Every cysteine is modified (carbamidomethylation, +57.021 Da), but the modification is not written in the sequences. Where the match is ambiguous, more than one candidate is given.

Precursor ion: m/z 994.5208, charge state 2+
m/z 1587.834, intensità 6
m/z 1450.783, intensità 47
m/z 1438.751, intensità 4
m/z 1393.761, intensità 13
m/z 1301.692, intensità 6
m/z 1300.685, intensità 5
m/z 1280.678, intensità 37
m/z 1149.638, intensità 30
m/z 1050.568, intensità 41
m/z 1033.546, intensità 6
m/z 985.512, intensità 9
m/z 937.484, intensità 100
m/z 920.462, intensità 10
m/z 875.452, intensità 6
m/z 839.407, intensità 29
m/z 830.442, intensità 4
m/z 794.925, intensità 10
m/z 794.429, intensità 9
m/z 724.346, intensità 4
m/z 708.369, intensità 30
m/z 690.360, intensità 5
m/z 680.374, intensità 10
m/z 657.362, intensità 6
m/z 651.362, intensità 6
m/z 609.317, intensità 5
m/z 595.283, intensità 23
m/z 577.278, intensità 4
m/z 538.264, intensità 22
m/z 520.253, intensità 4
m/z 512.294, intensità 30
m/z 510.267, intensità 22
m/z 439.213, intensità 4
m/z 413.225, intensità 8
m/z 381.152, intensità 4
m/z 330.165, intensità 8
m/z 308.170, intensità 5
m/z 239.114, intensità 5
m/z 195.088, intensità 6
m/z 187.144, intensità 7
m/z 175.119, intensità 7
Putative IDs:
#1 TIDAHGLMVLPGGVDVHTR [99%]
Formula: C86H142N26O26S; Mass error: -2.0 ppm; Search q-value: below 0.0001; Measured neutral mass: 1987.027 Da
Assignments: 175.119 -> y(1), 187.144 -> a(2), 195.088 -> internal HG, 239.114 -> internal HT, 308.170 -> internal HGL, 330.165 -> b(3), 381.152 -> internal DAHG, 413.225 -> y(3), 439.213 -> internal HGLM, 510.267 -> a(5), 512.294 -> y(4), 520.253 -> b(5)-18, 538.264 -> b(5), 577.278 -> b(6)-18, 595.283 -> b(6), 680.374 -> a(7), 690.360 -> b(7)-18, 708.369 -> b(7), 794.429 -> y(15)(2+), 794.925 -> y(15)(2+)+i, 839.407 -> b(8), 920.462 -> b(9)-18, 937.484 -> y(9), 985.512 -> precursor-18(2+), 1033.546 -> b(10)-18, 1050.568 -> y(10), 1149.638 -> y(11), 1280.678 -> y(12), 1393.761 -> y(13), 1450.783 -> y(14), 1587.834 -> y(15)

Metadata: The sample was obtained from Mus musculus. Digestion of the proteins employed trypsin. Instrument = Q Exactive Plus; fragmentation = HCD.